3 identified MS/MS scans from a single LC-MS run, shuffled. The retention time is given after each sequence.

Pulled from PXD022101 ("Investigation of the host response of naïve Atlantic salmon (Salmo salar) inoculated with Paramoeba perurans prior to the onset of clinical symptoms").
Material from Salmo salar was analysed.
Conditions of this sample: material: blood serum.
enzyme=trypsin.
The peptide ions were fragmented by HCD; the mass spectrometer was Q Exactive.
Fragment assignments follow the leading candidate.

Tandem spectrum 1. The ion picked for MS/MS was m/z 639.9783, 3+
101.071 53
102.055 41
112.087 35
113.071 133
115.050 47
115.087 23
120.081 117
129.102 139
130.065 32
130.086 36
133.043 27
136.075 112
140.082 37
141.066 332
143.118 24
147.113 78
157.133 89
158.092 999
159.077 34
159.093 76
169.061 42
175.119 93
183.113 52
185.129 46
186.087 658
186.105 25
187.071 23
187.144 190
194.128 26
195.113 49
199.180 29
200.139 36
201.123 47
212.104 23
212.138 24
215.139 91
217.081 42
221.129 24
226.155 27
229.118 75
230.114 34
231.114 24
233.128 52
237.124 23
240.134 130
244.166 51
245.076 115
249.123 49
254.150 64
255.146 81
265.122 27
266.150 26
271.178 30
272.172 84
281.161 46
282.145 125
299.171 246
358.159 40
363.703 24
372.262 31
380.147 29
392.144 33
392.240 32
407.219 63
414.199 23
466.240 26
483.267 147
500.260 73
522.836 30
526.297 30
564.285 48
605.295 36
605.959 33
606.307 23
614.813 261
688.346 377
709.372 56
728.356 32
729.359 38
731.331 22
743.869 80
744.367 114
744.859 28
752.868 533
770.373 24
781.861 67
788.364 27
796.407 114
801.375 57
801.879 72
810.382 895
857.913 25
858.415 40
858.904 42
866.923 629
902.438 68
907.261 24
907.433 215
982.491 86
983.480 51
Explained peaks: {"175.119": "y1", "272.172": "y2", "483.267": "y4", "363.703": "y6^2", "407.219": "y7^2", "500.260": "y8^2", "564.285": "y9^2", "614.813": "y10^2", "688.346": "y11^2", "752.868": "y12^2", "810.382": "y13^2", "866.923": "y14^2", "902.438": "y15^2", "186.087": "b2", "299.171": "b3", "414.199": "b4", "255.146": "y2-NH3", "466.240": "y4-NH3", "709.372": "y6-NH3", "796.407": "y7-NH3", "982.491": "y8-NH3", "743.869": "y12-H2O^2", "801.375": "y13-H2O^2", "857.913": "y14-H2O^2", "858.415": "y14-NH3^2", "169.061": "b2-NH3", "281.161": "b3-H2O", "282.145": "b3-NH3", "158.092": "a2", "271.178": "a3", "157.133": "int(AL-CO)", "185.129": "int(AL)", "201.123": "int(LD-CO)", "212.104": "int(PN)", "217.081": "int(DE-CO)", "221.129": "int(FT-CO)", "229.118": "int(LD)", "230.114": "int(TQ)", "231.114": "int(FT-H2O)", "245.076": "int(DE)", "249.123": "int(FT)", "358.159": "int(LDE)", "392.144": "int(DEF)", "101.071": "Imm-Q", "102.055": "Imm-E", "112.087": "Imm-R-NH3", "120.081": "Imm-F", "159.093": "Imm-W", "744.367": "y12-H2O^2 iso1", "801.879": "y13-H2O^2 iso1"}
Suggested sequence: NALDEFTQWSSRPNPR
Confidence: secure
RT: 38.7 min

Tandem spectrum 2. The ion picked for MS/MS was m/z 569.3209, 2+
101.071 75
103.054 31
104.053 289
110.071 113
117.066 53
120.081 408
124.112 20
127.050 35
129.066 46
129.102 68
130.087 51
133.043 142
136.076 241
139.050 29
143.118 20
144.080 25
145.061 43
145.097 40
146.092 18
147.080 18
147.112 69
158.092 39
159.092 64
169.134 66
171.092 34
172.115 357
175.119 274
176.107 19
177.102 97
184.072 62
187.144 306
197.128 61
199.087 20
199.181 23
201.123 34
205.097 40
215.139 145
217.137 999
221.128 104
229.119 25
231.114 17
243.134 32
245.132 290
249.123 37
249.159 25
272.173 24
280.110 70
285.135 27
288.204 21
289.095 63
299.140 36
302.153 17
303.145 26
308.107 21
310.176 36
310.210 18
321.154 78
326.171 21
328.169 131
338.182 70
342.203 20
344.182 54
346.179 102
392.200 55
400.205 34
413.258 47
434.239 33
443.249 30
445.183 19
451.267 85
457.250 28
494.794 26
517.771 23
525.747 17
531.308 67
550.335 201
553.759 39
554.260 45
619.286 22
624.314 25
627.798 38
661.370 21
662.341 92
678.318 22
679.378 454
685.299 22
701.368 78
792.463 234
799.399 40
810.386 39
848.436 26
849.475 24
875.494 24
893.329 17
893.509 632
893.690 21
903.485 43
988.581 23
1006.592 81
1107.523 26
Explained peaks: {"175.119": "y1", "338.182": "y2", "451.267": "y3", "550.335": "y4", "679.378": "y5", "792.463": "y6", "893.509": "y7", "1006.592": "y8", "245.132": "b2", "346.179": "b3", "158.092": "y1-NH3", "321.154": "y2-NH3", "434.239": "y3-NH3", "661.370": "y5-H2O", "875.494": "y7-H2O", "988.581": "y8-H2O", "494.794": "y8-H2O^2", "328.169": "b3-H2O", "217.137": "a2", "187.144": "int(LT-CO)", "197.128": "int(LT-H2O)", "201.123": "int(EV-CO)", "215.139": "int(LT)", "229.119": "int(EV)", "243.134": "int(IE)", "326.171": "int(TIE-H2O)", "342.203": "int(IEV)", "344.182": "int(TIE)", "443.249": "int(TIEV)", "104.053": "Imm-M", "136.076": "Imm-Y"}
Suggested sequence: MLTIEVLYR
Confidence: secure
RT: 43.3 min

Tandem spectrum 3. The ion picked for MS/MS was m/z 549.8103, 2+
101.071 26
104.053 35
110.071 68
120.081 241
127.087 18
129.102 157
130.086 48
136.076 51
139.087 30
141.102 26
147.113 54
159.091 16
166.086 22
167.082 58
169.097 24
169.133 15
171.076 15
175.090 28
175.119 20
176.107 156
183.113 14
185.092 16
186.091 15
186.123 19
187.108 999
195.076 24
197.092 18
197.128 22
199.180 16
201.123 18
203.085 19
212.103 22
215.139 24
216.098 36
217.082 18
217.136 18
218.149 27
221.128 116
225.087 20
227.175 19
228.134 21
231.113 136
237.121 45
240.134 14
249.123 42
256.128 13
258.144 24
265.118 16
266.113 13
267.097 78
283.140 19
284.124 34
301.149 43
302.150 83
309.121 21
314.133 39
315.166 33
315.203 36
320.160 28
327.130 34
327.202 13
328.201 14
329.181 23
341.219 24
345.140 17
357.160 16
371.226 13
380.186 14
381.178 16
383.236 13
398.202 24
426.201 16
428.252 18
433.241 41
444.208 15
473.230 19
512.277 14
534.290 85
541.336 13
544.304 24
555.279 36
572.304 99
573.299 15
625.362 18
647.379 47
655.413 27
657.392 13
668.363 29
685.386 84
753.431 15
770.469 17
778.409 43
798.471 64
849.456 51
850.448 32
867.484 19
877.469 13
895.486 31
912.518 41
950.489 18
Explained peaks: {"187.108": "y2", "301.149": "y3", "258.144": "b2", "473.230": "b4", "572.304": "b5", "685.386": "b6", "798.471": "b7", "912.518": "b8", "169.097": "y2-H2O", "283.140": "y3-H2O", "284.124": "y3-NH3", "240.134": "b2-H2O", "555.279": "b5-NH3", "668.363": "b6-NH3", "895.486": "b8-NH3", "657.392": "a6", "315.166": "int(TNV)", "327.130": "int(ETN-H2O)", "327.202": "int(NVL)", "341.219": "int(LLN)", "345.140": "int(ETN)", "428.252": "int(TNVL)", "444.208": "int(ETNV)"}
Suggested sequence: KETNVLLNPA
Confidence: secure
RT: 24.3 min